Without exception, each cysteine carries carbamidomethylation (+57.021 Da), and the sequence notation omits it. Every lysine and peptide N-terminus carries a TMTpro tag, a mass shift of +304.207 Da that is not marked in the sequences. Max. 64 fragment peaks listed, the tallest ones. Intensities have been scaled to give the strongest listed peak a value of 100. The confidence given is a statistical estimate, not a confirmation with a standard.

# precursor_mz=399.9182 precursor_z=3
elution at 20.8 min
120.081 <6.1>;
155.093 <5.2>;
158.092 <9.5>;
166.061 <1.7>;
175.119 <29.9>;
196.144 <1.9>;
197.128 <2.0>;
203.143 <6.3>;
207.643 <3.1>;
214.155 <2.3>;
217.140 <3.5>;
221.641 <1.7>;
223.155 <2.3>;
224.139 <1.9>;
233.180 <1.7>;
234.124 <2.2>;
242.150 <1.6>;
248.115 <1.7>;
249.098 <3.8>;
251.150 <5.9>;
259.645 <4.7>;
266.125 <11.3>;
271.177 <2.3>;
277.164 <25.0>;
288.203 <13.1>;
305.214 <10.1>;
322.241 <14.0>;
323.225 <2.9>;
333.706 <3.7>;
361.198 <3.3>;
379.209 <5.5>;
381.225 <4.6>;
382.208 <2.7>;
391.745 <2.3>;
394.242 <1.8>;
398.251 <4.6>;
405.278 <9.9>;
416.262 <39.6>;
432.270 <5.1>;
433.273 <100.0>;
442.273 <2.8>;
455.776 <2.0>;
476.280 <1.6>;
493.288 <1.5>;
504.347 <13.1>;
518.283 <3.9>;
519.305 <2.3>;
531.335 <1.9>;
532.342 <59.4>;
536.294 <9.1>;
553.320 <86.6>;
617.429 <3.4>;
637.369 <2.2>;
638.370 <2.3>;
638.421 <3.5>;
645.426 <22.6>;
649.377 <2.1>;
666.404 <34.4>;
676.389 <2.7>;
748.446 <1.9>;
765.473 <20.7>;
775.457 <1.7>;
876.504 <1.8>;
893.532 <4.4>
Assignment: QVLHQLR
Assignment confidence: fair, 75%
Could also be: QVIHQLR - speculative, 25%
The sequence fits with Ile and with Leu.
Measured neutral mass: 1196.733 Da
Matched peaks for the first candidate: 158.09 = y1-17, 175.12 = y1, 214.16 = internal QL-28, 223.16 = internal LH-28, 242.15 = internal QL, 251.15 = internal LH, 266.13 = internal HQ, 271.18 = y2-17, 277.16 = y4^2, 288.20 = y2, 305.21 = tag ion, 333.71 = y5^2, 379.21 = internal LHQ, 391.75 = b4^2, 394.24 = prec-17^3, 398.25 = y3-18, 405.28 = a1, 416.26 = y3, 433.27 = b1, 455.78 = b5^2, 504.35 = a2, 532.34 = b2, 536.29 = y4-17, 553.32 = y4, 617.43 = a3, 645.43 = b3, 649.38 = y5-17, 666.40 = y5, 748.45 = y6-17, 765.47 = y6

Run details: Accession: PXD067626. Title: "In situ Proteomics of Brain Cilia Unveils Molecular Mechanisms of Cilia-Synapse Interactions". Species of origin: Mus musculus. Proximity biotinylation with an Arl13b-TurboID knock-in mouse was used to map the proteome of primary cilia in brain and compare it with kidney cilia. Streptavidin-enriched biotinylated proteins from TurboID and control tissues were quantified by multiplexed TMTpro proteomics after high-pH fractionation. Sample conditions: extract: streptavidin-enriched biotinylated proteins; fraction: fraction 9. Digested with trypsin. Note that fragmentation was by HCD.